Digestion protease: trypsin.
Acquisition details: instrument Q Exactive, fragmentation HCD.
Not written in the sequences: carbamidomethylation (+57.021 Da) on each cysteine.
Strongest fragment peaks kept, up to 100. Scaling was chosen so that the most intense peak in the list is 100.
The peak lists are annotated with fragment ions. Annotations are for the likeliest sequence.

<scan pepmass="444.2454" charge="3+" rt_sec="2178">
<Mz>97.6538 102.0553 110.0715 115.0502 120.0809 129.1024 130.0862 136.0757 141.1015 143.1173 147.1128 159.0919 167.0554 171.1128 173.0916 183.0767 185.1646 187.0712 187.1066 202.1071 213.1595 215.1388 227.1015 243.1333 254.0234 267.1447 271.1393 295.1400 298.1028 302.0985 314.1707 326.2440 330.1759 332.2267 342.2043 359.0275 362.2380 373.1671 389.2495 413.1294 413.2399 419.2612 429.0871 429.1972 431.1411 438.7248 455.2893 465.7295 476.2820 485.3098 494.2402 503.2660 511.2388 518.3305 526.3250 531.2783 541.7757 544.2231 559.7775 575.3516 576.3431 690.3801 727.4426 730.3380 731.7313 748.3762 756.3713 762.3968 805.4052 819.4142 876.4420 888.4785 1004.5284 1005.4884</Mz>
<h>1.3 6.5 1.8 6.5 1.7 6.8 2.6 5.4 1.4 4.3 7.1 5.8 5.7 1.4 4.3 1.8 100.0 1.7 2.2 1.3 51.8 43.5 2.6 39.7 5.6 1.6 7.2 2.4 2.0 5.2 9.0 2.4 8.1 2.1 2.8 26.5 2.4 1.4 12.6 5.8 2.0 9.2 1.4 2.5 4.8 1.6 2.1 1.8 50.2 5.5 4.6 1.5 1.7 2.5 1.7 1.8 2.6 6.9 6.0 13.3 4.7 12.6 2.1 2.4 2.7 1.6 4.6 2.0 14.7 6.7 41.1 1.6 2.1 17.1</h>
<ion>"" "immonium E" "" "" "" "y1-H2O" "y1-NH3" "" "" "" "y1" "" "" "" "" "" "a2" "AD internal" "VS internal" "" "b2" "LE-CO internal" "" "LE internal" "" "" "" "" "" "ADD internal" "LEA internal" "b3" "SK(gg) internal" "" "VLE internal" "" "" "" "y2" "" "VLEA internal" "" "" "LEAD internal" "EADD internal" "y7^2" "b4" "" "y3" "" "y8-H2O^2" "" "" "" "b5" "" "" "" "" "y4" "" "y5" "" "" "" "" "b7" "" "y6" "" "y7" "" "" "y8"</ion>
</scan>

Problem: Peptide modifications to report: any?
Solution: Yes, this peptide has a diglycine remnant of ubiquitin on K10.

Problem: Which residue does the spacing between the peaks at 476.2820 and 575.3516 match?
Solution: For a gap of 99.0696, the match is valine (V), with residue mass 99.0684.

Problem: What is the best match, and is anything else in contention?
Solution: IVLEADDVSK(gg)K
Probability: 99%

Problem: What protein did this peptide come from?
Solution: SLAM family member 5 (Cd84, Q18PI6), residues 252 to 262.